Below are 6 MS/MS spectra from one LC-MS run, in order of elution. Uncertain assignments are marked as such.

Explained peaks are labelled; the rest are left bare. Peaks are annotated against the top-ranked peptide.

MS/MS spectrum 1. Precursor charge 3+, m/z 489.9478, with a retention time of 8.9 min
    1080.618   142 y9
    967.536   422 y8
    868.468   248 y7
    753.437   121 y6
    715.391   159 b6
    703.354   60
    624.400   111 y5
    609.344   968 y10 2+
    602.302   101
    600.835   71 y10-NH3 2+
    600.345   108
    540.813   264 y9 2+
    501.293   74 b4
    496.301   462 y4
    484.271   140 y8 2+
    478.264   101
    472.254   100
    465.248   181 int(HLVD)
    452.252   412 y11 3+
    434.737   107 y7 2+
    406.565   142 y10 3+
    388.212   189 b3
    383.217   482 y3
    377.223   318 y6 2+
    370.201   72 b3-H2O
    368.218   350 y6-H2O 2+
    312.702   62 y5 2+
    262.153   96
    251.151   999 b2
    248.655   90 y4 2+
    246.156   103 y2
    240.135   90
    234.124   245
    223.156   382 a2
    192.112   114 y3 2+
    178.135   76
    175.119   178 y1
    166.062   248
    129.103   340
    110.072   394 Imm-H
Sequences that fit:
* LHHLVDEKIHAR | 99%

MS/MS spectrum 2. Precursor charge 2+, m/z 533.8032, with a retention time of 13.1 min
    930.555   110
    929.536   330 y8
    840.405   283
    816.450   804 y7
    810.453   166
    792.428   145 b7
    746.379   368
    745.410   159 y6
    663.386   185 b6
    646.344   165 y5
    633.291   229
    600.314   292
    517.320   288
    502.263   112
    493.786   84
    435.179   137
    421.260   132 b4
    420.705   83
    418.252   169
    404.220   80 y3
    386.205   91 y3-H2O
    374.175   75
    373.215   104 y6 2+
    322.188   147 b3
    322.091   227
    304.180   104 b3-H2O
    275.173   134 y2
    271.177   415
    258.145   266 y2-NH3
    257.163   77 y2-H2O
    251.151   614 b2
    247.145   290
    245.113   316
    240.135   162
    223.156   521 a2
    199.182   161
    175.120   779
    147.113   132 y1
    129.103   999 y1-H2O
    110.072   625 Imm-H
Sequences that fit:
* HLAVLEEQK | 99%

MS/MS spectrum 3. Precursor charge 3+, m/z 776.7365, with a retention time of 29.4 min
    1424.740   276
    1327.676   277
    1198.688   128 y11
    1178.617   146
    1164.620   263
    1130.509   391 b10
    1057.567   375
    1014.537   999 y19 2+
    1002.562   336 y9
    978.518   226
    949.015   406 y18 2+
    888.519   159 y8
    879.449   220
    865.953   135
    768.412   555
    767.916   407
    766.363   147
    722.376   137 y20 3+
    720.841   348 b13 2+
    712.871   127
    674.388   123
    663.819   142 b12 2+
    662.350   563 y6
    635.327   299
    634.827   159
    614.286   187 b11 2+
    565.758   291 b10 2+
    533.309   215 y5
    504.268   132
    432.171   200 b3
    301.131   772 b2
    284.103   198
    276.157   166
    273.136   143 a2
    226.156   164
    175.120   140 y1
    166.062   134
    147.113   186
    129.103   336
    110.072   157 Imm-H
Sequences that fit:
* YHMGIDRDAAPVNLIESSAIR | 90%
Probable co-eluting peptide: KPYSVVLFDEVEK, 2+, precursor 776.92. Ions: 147.11 (y1), 226.16 (b2), 276.16 (y2), 504.27 (y4), 674.39 (b6), 766.36 (y6), 879.45 (y7), 978.52 (y8), 1164.62 (y10), 1178.62 (b10), 1327.68 (y11), 1424.74 (y12)

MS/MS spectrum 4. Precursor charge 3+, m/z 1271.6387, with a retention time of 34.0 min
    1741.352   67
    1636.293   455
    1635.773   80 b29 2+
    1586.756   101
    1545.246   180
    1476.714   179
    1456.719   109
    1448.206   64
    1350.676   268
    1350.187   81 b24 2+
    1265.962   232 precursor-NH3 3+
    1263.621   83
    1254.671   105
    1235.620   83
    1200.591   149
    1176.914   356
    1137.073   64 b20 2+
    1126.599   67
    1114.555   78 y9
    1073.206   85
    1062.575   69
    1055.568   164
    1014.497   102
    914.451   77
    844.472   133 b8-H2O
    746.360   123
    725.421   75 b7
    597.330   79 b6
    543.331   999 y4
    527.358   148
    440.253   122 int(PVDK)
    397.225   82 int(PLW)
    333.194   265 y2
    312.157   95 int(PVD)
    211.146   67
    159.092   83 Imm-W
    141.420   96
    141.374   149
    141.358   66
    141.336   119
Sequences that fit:
* LTAPVDKHGAMYFLNQNSREPVTEPDEMVPLWK | 60%

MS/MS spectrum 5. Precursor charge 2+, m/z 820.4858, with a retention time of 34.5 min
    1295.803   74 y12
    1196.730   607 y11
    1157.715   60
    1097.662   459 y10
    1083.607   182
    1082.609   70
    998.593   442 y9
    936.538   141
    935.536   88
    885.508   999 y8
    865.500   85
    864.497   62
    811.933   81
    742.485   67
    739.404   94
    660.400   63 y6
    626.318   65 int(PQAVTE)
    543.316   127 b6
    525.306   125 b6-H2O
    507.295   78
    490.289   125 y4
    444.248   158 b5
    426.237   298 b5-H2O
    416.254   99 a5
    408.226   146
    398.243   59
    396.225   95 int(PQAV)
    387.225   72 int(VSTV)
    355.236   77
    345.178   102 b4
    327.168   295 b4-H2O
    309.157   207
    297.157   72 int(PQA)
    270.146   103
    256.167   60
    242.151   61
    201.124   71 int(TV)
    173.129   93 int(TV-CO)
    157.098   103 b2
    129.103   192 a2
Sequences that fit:
* GVSTVVVLPQAVTELK | 99%

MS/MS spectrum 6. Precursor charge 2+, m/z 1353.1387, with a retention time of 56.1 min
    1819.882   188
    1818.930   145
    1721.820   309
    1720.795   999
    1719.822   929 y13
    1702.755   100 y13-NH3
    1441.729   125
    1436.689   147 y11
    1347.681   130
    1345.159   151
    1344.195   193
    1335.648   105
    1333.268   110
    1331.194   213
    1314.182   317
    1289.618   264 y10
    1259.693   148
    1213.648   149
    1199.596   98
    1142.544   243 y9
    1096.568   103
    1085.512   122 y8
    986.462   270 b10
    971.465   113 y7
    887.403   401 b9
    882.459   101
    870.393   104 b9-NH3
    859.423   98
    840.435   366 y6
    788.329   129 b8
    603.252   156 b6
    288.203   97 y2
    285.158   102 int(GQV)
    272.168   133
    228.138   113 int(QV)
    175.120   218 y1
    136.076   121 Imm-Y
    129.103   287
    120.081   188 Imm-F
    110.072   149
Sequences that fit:
* GLDDMAGQVVPWFFGNMPEYYLR | 99%

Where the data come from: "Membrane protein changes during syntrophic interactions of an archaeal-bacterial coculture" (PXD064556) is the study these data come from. The study covers Nitratidesulfovibrio vulgaris str. Hildenborough and Methanococcus maripaludis S2. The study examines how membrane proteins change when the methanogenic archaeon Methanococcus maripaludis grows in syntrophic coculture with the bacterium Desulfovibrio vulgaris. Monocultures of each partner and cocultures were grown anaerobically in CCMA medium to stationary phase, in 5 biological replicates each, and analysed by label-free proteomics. Experimental condition: material: whole cells; medium: CCMA medium, anaerobic, 37 °C; time: stationary phase. The sample was digested using trypsin. Mass spectrometer Orbitrap Exploris 480, fragmentation HCD.